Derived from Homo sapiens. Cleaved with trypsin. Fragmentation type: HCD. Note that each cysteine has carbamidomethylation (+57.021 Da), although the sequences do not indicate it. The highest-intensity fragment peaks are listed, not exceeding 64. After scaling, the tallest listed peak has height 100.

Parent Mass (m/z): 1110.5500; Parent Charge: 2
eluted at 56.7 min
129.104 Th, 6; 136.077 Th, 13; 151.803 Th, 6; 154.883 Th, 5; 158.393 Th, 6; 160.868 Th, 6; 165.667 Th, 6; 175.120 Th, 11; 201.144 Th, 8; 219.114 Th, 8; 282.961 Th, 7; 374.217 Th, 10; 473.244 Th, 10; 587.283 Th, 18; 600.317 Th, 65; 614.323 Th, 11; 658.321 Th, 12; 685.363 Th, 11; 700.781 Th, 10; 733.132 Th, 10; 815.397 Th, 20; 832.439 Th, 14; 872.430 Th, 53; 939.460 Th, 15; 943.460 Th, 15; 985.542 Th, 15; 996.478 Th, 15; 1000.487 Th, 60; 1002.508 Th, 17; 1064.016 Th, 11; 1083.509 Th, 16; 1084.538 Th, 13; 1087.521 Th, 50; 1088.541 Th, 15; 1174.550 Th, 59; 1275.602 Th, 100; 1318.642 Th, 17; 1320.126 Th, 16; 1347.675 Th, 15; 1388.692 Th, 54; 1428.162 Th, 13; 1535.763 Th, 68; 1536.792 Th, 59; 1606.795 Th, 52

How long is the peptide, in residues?
Residue count: 22.

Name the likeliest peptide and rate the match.
GNSELLAFLTSSGAGSQPEAQR
Posterior probability: 90%

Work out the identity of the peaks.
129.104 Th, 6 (?); 136.077 Th, 13 (?); 151.803 Th, 6 (?); 154.883 Th, 5 (?); 158.393 Th, 6 (?); 160.868 Th, 6 (?); 165.667 Th, 6 (?); 175.120 Th, 11 (y(1)); 201.144 Th, 8 (?); 219.114 Th, 8 (internal AF); 282.961 Th, 7 (?); 374.217 Th, 10 (y(3)); 473.244 Th, 10 (?); 587.283 Th, 18 (?); 600.317 Th, 65 (y(5)); 614.323 Th, 11 (b(6)); 658.321 Th, 12 (?); 685.363 Th, 11 (b(7)); 700.781 Th, 10 (?); 733.132 Th, 10 (?); 815.397 Th, 20 (y(7)); 832.439 Th, 14 (b(8)); 872.430 Th, 53 (y(8)); 939.460 Th, 15 (?); 943.460 Th, 15 (y(9)); 985.542 Th, 15 (?); 996.478 Th, 15 (?); 1000.487 Th, 60 (y(10)); 1002.508 Th, 17 (?); 1064.016 Th, 11 (?); 1083.509 Th, 16 (?); 1084.538 Th, 13 (?); 1087.521 Th, 50 (y(11)); 1088.541 Th, 15 (?); 1174.550 Th, 59 (y(12)); 1275.602 Th, 100 (y(13)); 1318.642 Th, 17 (?); 1320.126 Th, 16 (?); 1347.675 Th, 15 (?); 1388.692 Th, 54 (y(14)); 1428.162 Th, 13 (?); 1535.763 Th, 68 (y(15)); 1536.792 Th, 59 (?); 1606.795 Th, 52 (y(16))

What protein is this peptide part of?
Probable tRNA (uracil-O(2)-)-methyltransferase (TRMT44, Q8IYL2), residues 156 to 177.

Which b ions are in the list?
b6, b7 and b8.

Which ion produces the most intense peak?
The peak at m/z 1275.602 comes from y(13), that is, the last 13 residues (TSSGAGSQPEAQR), charge 1+.

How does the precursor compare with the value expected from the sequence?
+1.6 ppm, based on a calculated m/z of 1110.5482.